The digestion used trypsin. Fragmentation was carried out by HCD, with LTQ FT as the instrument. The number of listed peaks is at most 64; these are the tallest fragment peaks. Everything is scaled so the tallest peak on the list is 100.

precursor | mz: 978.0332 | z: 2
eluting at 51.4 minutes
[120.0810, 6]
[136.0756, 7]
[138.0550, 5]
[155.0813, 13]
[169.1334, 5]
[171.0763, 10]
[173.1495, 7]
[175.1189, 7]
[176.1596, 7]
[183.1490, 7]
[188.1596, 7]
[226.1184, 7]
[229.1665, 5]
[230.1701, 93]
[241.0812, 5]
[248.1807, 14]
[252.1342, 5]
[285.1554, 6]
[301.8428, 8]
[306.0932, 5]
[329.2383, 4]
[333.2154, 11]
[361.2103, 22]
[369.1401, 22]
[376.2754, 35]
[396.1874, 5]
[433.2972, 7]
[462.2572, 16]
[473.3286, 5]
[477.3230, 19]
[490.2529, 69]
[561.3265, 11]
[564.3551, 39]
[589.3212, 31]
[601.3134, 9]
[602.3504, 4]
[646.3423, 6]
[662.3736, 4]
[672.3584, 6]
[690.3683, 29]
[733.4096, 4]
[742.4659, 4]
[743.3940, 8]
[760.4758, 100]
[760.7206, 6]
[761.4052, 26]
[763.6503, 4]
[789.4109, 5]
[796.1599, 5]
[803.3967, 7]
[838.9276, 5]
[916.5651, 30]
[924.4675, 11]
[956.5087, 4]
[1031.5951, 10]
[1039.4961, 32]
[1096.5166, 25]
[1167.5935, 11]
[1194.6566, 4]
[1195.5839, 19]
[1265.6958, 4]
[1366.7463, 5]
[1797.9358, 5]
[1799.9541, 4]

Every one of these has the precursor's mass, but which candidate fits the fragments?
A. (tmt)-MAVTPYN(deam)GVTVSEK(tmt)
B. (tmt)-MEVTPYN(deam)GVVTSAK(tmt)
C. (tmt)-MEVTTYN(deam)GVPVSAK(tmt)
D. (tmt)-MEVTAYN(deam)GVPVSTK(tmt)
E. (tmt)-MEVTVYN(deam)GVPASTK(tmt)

Option D, (tmt)-MEVTAYN(deam)GVPVSTK(tmt).

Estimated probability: 99%
Annotated peaks: y1 +K(tmt) = 376.2754; y2 +T = 477.3230; y3 +S = 564.3551; y5 +PV = 760.4758; y7 +GV = 916.5651; y8 +N(deam) = 1031.5951; y9 +Y = 1194.6566; y10 +A = 1265.6958; y11 +T = 1366.7463; y12++ +V = 733.4096; b1 +(tmt)-M = 361.2103; b2 +E = 490.2529; b3 +V = 589.3212; b4 +T = 690.3683; b5 +A = 761.4052; b6 +Y = 924.4675; b7 +N(deam) = 1039.4961; b8 +G = 1096.5166; b9 +V = 1195.5839; y5-H2O = 742.4659; y13-NH3++ = 789.4109; b4-H2O = 672.3584; b5-H2O = 743.3940; a1 = 333.2154; a2 = 462.2572; a3 = 561.3265; a4 = 662.3736; a9 = 1167.5935; immonium Y = 136.0756; cleaved tag = 230.1701